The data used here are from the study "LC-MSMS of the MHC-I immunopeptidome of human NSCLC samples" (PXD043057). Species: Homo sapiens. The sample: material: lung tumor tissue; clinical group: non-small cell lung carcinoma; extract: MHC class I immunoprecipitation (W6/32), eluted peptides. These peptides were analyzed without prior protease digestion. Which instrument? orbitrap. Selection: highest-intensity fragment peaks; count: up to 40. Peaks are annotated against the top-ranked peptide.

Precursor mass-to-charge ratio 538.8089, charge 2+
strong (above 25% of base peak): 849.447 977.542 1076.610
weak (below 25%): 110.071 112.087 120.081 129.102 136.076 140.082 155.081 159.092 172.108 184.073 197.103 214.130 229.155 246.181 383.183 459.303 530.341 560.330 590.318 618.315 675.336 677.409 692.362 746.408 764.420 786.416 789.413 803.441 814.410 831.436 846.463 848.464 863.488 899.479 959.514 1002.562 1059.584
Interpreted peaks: 246.181 y2 +KV, 459.303 y4 +GR, 530.341 y5 +A, 677.409 y6 +F, 863.488 y7 +W, 214.130 b2 +GR, 618.315 b5 +WFA, 675.336 b6 +G, 831.436 b7 +R, 229.155 y2-NH3, 846.463 y7-NH3, 1002.562 y8-NH3, 197.103 b2-NH3, 383.183 b3-NH3, 814.410 b7-NH3, 590.318 a5, 803.441 a7, 1076.610 parent, 112.087 Imm-R-NH3, 120.081 Imm-F, 159.092 Imm-W
Plausible peptides:
1. GRWFAGRKV | 99%
Theoretical neutral mass: 1075.6039 Da; Share of listed intensity explained: 58%; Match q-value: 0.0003; Source protein: Poly(U)-binding-splicing factor PUF60 (PUF60, Q9UHX1); Protein positions: 534-542; Stretches of unproven order: G1-R2, K8-V9